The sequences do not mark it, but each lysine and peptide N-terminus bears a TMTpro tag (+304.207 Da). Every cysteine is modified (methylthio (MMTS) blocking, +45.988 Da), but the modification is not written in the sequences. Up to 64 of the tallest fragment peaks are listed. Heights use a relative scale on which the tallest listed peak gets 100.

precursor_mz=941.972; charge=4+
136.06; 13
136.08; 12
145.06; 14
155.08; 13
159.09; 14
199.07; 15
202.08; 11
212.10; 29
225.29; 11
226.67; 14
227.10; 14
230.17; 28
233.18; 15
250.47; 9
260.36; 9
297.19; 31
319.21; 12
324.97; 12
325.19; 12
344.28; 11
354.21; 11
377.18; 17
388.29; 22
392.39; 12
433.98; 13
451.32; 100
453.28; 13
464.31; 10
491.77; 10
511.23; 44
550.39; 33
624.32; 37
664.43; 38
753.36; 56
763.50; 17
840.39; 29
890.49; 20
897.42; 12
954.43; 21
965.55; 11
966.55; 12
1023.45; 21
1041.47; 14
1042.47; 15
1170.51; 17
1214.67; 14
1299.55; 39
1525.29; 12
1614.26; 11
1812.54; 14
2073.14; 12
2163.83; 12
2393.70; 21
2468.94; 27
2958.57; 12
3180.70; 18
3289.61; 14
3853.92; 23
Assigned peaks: {"451.32": "y(1) +K", "550.39": "y(2) +V", "664.43": "y(3) +N", "763.50": "y(4) +V", "965.55": "y(6) +SD", "511.23": "b(2) +GC", "624.32": "b(3) +L", "753.36": "b(4) +E", "840.39": "b(5) +S", "897.42": "b(6) +G", "954.43": "b(7) +G", "1041.47": "b(8) +S", "1170.51": "b(9) +E", "1299.55": "b(10) +E", "1023.45": "b(8)-H2O", "145.06": "internal SG", "155.08": "internal PG", "202.08": "internal SGG", "212.10": "internal PGG", "227.10": "internal EP", "325.19": "internal PGGI", "159.09": "immonium W", "966.55": "y(6) M+1", "1042.47": "b(8) M+1"}
Top candidate: GCLESGGSEEPGGIGVGEKDWTSDVNVK [very strong]
PTMs: only the fixed ones | Molecular formula: C142[13C]21H261N35[15N]6O55S2 | From protein: 182 kDa tankyrase-1-binding protein (TNKS1BP1, Q9C0C2) | Position in protein: 1207-1234 | Protein's organism: Homo sapiens | Precursor neutral mass: 3763.859 Da | Order taken from the database: G1-C2, P11-T22, S23-D24

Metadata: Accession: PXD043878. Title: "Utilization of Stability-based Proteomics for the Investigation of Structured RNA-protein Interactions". The biological source of the sample is Homo sapiens. Sample conditions: strain: LNCaP; material: nuclear lysate. The digestion used trypsin. Run on Orbitrap Exploris 480, fragmented with HCD.